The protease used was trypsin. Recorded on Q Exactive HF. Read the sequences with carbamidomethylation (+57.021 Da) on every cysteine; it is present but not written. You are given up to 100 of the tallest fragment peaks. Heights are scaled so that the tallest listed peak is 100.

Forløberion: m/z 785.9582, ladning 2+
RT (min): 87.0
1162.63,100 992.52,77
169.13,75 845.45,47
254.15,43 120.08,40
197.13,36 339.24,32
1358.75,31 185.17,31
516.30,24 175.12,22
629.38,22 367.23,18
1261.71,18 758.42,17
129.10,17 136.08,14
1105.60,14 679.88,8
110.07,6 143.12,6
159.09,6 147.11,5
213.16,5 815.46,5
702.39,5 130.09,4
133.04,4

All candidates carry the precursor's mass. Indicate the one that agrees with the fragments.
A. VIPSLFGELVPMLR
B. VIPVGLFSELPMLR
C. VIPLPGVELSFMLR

Result: B, VIPVGLFSELPMLR.

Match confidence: almost certain
Peak assignments: 120.08 F immonium, 169.13 internal PV-CO, 175.12 y1, 185.17 a2, 197.13 internal PV, 213.16 b2, 254.15 internal PVG, 367.23 internal IPVG, 516.30 y4, 629.38 y5, 679.88 y12++, 758.42 y6, 845.45 y7, 992.52 y8, 1105.60 y9, 1162.63 y10, 1261.71 y11, 1358.75 y12